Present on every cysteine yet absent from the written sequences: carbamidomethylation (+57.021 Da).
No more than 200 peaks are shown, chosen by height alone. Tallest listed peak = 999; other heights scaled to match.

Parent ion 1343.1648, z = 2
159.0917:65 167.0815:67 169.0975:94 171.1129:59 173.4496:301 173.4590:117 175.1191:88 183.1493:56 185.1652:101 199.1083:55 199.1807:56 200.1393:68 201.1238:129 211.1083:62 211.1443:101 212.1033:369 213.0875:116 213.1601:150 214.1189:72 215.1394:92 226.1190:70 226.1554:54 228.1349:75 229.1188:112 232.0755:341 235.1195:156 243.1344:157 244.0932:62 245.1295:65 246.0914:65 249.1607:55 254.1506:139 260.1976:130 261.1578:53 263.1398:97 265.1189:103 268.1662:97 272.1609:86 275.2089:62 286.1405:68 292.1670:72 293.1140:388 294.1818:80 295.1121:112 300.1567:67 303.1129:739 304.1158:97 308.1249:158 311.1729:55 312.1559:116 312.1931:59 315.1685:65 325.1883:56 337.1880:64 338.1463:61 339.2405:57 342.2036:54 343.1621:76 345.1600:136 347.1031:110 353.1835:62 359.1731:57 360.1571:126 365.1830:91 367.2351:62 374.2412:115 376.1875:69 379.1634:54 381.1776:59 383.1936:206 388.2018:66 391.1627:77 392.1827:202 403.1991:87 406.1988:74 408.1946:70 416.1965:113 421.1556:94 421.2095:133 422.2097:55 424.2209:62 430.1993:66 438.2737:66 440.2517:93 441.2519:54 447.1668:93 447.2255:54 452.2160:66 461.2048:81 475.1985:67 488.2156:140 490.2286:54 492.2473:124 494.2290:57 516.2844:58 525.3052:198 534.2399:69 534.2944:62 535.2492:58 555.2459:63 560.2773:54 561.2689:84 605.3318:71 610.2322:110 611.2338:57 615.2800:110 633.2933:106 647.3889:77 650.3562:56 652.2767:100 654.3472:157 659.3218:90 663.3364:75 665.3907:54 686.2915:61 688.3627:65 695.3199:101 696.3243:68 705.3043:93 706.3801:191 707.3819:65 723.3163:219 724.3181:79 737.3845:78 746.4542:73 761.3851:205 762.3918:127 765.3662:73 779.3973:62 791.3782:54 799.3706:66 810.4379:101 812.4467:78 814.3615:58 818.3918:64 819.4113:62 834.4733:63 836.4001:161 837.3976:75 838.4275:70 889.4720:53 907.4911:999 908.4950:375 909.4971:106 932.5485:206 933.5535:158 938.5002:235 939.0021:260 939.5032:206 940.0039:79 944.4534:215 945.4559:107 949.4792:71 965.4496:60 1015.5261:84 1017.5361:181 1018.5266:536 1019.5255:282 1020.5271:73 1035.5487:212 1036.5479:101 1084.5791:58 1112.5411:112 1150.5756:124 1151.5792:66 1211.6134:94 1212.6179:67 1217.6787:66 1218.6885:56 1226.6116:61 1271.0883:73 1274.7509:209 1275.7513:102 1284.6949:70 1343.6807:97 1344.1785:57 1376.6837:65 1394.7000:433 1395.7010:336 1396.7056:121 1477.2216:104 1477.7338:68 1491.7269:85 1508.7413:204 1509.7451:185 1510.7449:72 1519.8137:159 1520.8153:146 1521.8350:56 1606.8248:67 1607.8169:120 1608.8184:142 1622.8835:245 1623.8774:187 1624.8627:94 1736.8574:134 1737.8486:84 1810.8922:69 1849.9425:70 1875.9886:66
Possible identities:
  ACAISGYLLEVNPFDQPGVESYKK, near certain, 99%
Formula: C121H185N29O38S; Monoisotopic mass: 2684.3156 Da; Precursor error: -0.2 ppm; Matched intensity: 42%; Bonds covered: 17 of 23; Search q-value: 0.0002; Protein's organism: Fusobacterium nucleatum
Assignments:
| m/z | ion |
|---|---|
| 907.49 | y(8) |
| 303.11 | b(3) |
| 1018.53 | y(9)-NH3 |
| 1394.70 | y(12) |
| 908.50 | y(8) iso1 |
| 232.08 | b(2) |
| 1395.70 | y(12) iso1 |
| 1019.53 | y(9)-NH3 iso1 |
| 723.32 | b(7) |
| 1035.55 | y(9) |
| 383.19 | internal PGVE |
| 1508.74 | y(13) |
| 525.31 | y(4) |
| 1509.75 | y(13) iso1 |
| 1017.54 | y(9)-H2O |
| 836.40 | b(8) |
| 308.12 | internal SGY |
| 654.35 | y(5) |
| 1608.82 | y(14) iso1 |
| 488.22 | internal PFDQ |
| 254.15 | internal PGV |
| 345.16 | internal CAI |
| 1736.86 | y(15) |
| 421.21 | internal ISGY |
| 360.16 | internal PFD |
| 1150.58 | y(10) |
| 1396.71 | y(12) iso2 |
| 1607.82 | y(14) |
| 416.20 | b(4) |
| 909.50 | y(8) iso2 |
| 633.29 | internal PGVESY |
| 810.44 | y(7) |
| 1036.55 | y(9) iso1 |
| 695.32 | a(7) |
| 304.12 | b(3) iso1 |
| 705.30 | b(7)-H2O |
| 272.16 | internal AIS |
| 1491.73 | y(13)-NH3 |
| 1737.85 | y(15) iso1 |
| 724.32 | b(7) iso1 |
| 391.16 | internal FDQ |
| 343.16 | internal EVN |
| 837.40 | b(8) iso1 |
| 1020.53 | y(9)-NH3 iso2 |
| 1510.74 | y(13) iso2 |
| 949.48 | b(9) |
| 1849.94 | y(16) |
| 286.14 | internal GVE |
| 696.32 | a(7) iso1 |
| 388.20 | a(4) |
| 1151.58 | y(10) iso1 |
| 438.27 | y(3) |
| 1376.68 | y(12)-H2O |
| 818.39 | b(8)-H2O |
| 275.21 | y(2) |
| 359.17 | internal NPF |
| 311.17 | internal VNP |
| 422.21 | internal ISGY iso1 |
| 342.20 | internal LEV |
| 889.47 | y(8)-H2O |

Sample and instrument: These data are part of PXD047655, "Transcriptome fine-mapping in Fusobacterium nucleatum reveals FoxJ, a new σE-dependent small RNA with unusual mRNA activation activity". Sample species: Fusobacterium nucleatum subsp. nucleatum ATCC 23726. Sample conditions: strain: ATCC 23726; material: cells; genome: NZ_CP028109.1. Proteolysis was carried out with trypsin. Setup: Orbitrap Fusion, HCD.